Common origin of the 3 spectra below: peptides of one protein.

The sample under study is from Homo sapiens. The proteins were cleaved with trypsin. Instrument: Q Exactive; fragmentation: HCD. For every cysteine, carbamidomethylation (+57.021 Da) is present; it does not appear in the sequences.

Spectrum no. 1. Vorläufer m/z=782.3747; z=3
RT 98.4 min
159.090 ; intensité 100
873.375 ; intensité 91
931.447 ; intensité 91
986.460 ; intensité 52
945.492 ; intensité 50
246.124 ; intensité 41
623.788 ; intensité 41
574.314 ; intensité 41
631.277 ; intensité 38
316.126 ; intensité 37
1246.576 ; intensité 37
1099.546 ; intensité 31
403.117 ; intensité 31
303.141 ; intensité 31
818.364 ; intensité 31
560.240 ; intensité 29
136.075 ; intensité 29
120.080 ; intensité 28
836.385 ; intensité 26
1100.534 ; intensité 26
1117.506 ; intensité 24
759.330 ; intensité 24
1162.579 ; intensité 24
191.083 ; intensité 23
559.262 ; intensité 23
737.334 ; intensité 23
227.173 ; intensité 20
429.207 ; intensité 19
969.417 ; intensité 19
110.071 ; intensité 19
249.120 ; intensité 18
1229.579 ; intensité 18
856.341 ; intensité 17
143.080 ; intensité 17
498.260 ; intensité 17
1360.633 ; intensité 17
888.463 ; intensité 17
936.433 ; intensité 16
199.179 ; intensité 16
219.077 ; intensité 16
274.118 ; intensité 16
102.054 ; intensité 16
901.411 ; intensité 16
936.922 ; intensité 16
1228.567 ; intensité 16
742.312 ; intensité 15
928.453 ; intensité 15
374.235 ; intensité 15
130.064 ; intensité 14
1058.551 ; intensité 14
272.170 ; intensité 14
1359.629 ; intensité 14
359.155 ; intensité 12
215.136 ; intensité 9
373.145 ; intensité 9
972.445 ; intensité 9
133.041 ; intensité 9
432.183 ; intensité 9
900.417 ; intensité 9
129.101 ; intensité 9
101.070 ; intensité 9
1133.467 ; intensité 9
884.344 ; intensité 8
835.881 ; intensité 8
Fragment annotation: y2 +HF = 303.141 | y3 +E = 432.183 | y4 +Q = 560.240 | y5 +A = 631.277 | y6 +Q = 759.330 | y7 +N = 873.375 | y8 +L = 986.460 | y9 +L = 1099.546 | b2 +SM = 219.077 | b8 = 818.364 | b9 +I = 931.447 | b10++ +W = 559.262 | b11 +E = 1246.576 | b11++ = 623.788 | y6-NH3 = 742.312 | y7-NH3 = 856.341 | a2 = 191.083 | internal-LI-CO = 199.179 | internal-LI = 227.173 | internal-WE = 316.126 | internal-IWE = 429.207 | Q immonium = 101.070 | E immonium = 102.054 | H immonium = 110.071 | F immonium = 120.080 | W immonium = 159.090
Sequences that fit:
* SMGGKEDLIWELLNQAQEHF [very high]

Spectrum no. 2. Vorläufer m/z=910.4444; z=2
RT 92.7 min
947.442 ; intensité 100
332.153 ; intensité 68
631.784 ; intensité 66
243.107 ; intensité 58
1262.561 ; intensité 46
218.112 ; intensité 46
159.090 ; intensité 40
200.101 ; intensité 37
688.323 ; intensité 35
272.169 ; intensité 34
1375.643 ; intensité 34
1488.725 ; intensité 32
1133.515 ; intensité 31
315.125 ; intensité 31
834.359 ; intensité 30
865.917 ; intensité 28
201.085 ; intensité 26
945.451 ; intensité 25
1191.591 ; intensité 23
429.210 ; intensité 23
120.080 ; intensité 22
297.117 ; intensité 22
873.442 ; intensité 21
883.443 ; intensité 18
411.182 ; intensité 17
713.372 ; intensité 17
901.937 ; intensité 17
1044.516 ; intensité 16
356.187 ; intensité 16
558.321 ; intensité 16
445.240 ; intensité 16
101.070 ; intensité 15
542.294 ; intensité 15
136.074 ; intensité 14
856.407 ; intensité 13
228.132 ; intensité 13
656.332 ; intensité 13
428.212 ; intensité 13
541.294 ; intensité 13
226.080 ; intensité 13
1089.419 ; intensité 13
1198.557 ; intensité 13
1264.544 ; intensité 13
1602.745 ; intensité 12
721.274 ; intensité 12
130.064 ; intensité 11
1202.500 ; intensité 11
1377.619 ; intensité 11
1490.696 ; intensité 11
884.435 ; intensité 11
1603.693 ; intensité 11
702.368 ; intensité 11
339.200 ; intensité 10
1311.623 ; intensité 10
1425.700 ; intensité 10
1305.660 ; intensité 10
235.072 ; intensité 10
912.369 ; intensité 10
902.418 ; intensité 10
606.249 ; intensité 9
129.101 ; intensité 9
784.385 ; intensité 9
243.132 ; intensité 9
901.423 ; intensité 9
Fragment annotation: y2 +QA = 218.112 | y3 +N = 332.153 | y4 +L = 445.240 | y5 +L = 558.321 | y7 +WE = 873.442 | b2 +SM[+15.9949] = 235.072 | b6 = 606.249 | b7 +D = 721.274 | b8 +L = 834.359 | b9 +I = 947.442 | b10 +W = 1133.515 | b11 +E = 1262.561 | b11++ = 631.784 | b12 +L = 1375.643 | b12++ = 688.323 | b13 +L = 1488.725 | b15++ +NQ = 865.917 | y2-H2O = 200.101 | y2-NH3 = 201.085 | y3-NH3 = 315.125 | y4-NH3 = 428.212 | y5-NH3 = 541.294 | y7-NH3 = 856.407 | b9-CH4SO = 883.443 | b11-CH4SO = 1198.557 | internal-LN = 228.132 | internal-NQ = 243.107 | internal-EL = 243.132 | internal-LNQ = 356.187 | internal-IWE = 429.210 | internal-LIWE = 542.294 | Q immonium = 101.070 | W immonium = 159.090
Sequences that fit:
* SM[+15.9949]GGKEDLIWELLNQA [very high]

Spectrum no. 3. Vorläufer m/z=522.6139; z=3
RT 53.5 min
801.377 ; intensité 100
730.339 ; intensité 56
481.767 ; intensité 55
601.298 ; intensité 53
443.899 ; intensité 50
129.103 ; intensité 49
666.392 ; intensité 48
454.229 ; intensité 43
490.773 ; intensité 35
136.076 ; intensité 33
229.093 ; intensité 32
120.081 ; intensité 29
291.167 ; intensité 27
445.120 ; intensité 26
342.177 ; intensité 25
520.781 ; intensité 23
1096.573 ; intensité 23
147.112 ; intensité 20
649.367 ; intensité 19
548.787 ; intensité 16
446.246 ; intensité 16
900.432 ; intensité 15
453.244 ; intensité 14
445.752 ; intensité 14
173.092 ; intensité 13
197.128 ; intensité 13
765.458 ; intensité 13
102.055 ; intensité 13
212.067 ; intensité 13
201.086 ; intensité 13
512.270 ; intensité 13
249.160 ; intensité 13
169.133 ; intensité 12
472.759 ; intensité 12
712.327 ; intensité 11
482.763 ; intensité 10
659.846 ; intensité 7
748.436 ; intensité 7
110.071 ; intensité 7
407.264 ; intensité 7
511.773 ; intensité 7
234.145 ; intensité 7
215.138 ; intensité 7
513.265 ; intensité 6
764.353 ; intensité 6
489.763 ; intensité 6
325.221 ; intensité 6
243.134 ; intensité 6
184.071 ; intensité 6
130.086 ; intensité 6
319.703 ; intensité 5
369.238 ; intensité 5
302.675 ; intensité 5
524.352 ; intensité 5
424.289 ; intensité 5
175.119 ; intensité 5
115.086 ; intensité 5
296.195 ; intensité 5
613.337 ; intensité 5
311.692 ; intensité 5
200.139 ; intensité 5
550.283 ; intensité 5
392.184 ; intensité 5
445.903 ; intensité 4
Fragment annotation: y1 +K = 147.112 | y2 +S = 234.145 | y3 +G = 291.167 | y4 +Y = 454.229 | y5 +F = 601.298 | y6 +E = 730.339 | y7 +A = 801.377 | y10 +PVV = 1096.573 | y10++ = 548.787 | b2 +NN = 229.093 | b3 +L = 342.177 | b6 +KPV = 666.392 | b7 +V = 765.458 | y1-H2O = 129.103 | y1-NH3 = 130.086 | y6-H2O = 712.327 | y7-H2O++ = 392.184 | b2-NH3 = 212.067 | b4-NH3 = 453.244 | b6-NH3 = 649.367 | b7-NH3 = 748.436 | internal-PV-CO = 169.133 | internal-AE-CO = 173.092 | internal-PV = 197.128 | internal-AE = 201.086 | internal-PVV = 296.195 | internal-KPV = 325.221 | internal-KPVV = 424.289 | E immonium = 102.055 | F immonium = 120.081 | Y immonium = 136.076
Sequences that fit:
* NNLKPVVAEFYGSK [very high]

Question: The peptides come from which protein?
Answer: Serotransferrin (TF, P02787).

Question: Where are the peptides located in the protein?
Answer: NNLKPVVAEFYGSK (94-107), SMGGKEDLIWELLNQA (274-289), SMGGKEDLIWELLNQAQEHF (274-293).

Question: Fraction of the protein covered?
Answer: That is 34 of 698 residues, so 5%.